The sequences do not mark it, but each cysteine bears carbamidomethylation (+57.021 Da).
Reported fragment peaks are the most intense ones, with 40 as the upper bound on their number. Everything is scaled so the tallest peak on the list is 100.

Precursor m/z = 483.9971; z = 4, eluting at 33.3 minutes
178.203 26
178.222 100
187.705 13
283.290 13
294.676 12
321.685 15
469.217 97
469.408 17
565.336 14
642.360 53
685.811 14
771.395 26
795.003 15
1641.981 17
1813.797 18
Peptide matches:
  RRGEEGHDPKEPEQLR	toss-up, 60%
  none of these	toss-up, 40%
Explained peaks:
642.360 → y5
321.685 → y5++
771.395 → y6
469.217 → b8++

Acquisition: The sample comes from Homo sapiens. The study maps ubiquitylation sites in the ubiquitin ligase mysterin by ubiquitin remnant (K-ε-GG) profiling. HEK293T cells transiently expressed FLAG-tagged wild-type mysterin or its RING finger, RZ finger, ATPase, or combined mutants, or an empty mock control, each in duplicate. Conditions of this sample: strain: HEK293T; material: cells; genotype: mysterin ATPase mutant (K2426A/K2775A) overexpression; extract: K-ε-GG ubiquitin remnant peptide enrichment. Proteins were digested with trypsin. Measured on Orbitrap Fusion Lumos (HCD).